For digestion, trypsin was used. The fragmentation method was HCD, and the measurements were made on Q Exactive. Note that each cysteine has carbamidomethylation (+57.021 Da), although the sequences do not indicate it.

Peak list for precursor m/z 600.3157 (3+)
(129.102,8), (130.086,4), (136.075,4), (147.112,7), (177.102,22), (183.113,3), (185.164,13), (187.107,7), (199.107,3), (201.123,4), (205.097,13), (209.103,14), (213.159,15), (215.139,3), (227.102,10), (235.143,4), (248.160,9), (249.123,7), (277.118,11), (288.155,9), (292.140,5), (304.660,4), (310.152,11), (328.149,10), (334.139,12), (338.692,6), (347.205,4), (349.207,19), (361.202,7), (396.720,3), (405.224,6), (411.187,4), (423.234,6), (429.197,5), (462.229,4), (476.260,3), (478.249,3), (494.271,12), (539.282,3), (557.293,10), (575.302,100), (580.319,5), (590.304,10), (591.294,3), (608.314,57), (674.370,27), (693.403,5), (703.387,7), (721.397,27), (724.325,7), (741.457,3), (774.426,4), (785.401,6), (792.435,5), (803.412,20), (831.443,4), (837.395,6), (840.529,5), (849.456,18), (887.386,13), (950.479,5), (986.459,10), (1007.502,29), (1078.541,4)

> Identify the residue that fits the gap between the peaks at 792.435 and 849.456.
The gap amounts to 57.021; the matching residue is glycine (G) at residue mass 57.021.

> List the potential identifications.
AHTIANLAGFEVPETTK
How sure: very high, 99%

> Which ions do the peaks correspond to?
147.112: y1
248.160: y2
349.207: y3
478.249: y4
575.302: y5
288.155: y5++
674.370: y6
803.412: y7
950.479: y8
1007.502: y9
1078.541: y10
209.103: b2
310.152: b3
423.234: b4
494.271: b5
608.314: b6
304.660: b6++
721.397: b7
361.202: b7++
792.435: b8
396.720: b8++
849.456: b9
129.102: y1-H2O
130.086: y1-NH3
557.293: y5-H2O
785.401: y7-H2O
292.140: b3-H2O
405.224: b4-H2O
476.260: b5-H2O
590.304: b6-H2O
703.387: b7-H2O
774.426: b8-H2O
831.443: b9-H2O
580.319: a6
693.403: a7
177.102: int GF-CO
199.107: int PE-CO
205.097: int GF
215.139: int TI
227.102: int PE
249.123: int FE-CO
277.118: int FE
328.149: int PET
334.139: int GFE
429.197: int PETT

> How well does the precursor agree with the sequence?
The error is -0.5 ppm, given a calculated m/z of 600.3160.

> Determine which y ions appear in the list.
y1, y2, y3, y4, y5, y6, y7, y8, y9 and y10.